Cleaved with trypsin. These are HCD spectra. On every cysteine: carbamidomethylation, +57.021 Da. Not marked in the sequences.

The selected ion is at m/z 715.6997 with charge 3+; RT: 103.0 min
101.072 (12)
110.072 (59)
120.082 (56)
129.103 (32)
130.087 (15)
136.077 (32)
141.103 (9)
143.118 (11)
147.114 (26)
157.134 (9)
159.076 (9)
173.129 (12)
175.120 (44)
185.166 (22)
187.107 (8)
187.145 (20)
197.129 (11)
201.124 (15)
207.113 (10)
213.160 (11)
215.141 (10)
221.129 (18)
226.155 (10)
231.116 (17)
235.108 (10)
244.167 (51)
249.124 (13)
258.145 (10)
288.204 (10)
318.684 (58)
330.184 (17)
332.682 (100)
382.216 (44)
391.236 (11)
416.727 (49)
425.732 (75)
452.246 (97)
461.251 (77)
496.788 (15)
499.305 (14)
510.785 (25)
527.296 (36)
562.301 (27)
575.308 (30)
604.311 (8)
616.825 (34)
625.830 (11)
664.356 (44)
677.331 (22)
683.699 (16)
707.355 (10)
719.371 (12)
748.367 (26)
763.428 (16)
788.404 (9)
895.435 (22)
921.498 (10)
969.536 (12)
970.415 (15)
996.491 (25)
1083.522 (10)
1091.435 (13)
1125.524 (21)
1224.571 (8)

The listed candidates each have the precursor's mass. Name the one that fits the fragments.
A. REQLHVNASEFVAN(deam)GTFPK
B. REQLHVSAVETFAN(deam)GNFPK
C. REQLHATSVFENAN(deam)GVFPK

Chosen: B (REQLHVSAVETFAN(deam)GNFPK). Series b and y, matched ions: 8 for A, 20 for B and 6 for C.

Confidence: 99%
Fragment assignments: 101.07 -> imm Q, 110.07 -> imm H, 120.08 -> imm F, 129.10 -> y1-H2O+, 130.09 -> y1-NH3+, 147.11 -> y1+, 159.08 -> internal SA, 187.11 -> internal VS, 221.13 -> internal TF-CO, 226.16 -> y2-H2O+, 231.12 -> internal TF-H2O, 244.17 -> y2+, 249.12 -> internal TF, 258.15 -> internal VSA, 332.68 -> b5++, 382.22 -> b6++, 391.24 -> y3+, 416.73 -> b7-H2O++, 425.73 -> b7++, 452.25 -> b8-H2O++, 461.25 -> b8++, 499.31 -> a4+, 510.79 -> b9++, 527.30 -> b4+, 562.30 -> y5+, 575.31 -> b10++, 616.83 -> b11-H2O++, 625.83 -> b11++, 664.36 -> b5+, 677.33 -> y6+, 748.37 -> y7+, 763.43 -> b6+, 895.44 -> y8+, 921.50 -> b8+, 996.49 -> y9+, 1125.52 -> y10+